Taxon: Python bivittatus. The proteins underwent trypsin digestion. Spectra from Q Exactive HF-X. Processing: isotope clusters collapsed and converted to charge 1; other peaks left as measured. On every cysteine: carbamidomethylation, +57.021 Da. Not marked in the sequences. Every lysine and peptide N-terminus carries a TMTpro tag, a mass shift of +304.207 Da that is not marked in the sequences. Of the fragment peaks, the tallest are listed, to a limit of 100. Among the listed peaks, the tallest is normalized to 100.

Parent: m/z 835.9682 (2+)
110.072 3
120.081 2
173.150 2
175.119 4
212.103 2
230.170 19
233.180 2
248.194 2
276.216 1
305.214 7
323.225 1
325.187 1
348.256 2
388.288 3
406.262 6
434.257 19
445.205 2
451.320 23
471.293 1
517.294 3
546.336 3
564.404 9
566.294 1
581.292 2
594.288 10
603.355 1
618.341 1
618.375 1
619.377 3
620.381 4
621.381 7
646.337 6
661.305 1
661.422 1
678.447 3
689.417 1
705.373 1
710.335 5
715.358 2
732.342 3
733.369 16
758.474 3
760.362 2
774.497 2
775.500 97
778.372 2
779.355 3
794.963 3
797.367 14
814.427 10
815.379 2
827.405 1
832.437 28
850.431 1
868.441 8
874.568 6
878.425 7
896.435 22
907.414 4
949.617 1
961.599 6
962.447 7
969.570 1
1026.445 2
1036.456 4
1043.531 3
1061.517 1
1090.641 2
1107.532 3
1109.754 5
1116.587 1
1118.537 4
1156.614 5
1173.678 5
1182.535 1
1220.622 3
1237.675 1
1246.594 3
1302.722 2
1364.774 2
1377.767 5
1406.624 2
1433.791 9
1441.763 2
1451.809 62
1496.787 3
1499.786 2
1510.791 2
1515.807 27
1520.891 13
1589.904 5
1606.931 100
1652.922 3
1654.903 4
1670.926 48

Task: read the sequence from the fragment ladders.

Neutral precursor mass: 1669.922 Da, from m/z 835.9682 at charge 2+.

y ladder from the C-terminus, baseline water + proton = 19.018:
y1 451.320: +432.302 = K(+304.21)
y2 564.404: +113.084 = L/I
y3 678.447: +114.043 = N
y4 775.500: +97.053 = P
y5 874.568: +99.068 = V
y6 961.599: +87.031 = S
y7 1090.641: +129.042 = E
y8 1237.675: +147.034 = M(+15.99)
From: last y ion; to: whole peptide (MH+); difference: 433.25 = E with the terminal +304.21

b ions, from the N-terminus, starting at a proton (1.007):
b1 434.257: +433.250 = E with the terminal +304.21
b2 581.292: +147.035 = M(+15.99)
b3 710.335: +129.043 = E
b4 797.367: +87.032 = S
b5 896.435: +99.068 = V
b7 1107.532: +211.097 = a gap that could be N + P
b8 1220.622: +113.090 = L/I
The last b ion falls 432.30 short of MH+ minus water, which corresponds to K(+304.21)

The match is EM(ox)ESVPNLK (calculated mass 1669.921 Da). The mass differences alone cannot distinguish L from I.

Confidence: confident
Marked peaks:
| m/z | ion |
|---|---|
| 775.50 | y4 |
| 1670.93 | p |
| 832.44 | b5-CH4SO |
| 451.32 | y1 |
| 896.44 | b5 |
| 434.26 | b1 |
| 733.37 | b4-CH4SO |
| 797.37 | b4 |
| 564.40 | y2 |
| 868.44 | a5 |
| 305.21 | intact tag |
| 878.43 | b5-H2O |
| 646.34 | b3-CH4SO |
| 406.26 | a1 |
| 874.57 | y5 |
| 961.60 | y6 |
| 1173.68 | y8-CH4SO |
| 710.34 | b3 |
| 1156.61 | b8-CH4SO |
| 758.47 | y4-NH3 |
| 678.45 | y3 |
| 1220.62 | b8 |
| 1043.53 | b7-CH4SO |
| 779.36 | b4-H2O |
| 1107.53 | b7 |
| 517.29 | b2-CH4SO |
| 1090.64 | y7 |
| 581.29 | b2 |
| 325.19 | PNL internal |
| 661.42 | y3-NH3 |
| 1237.68 | y8 |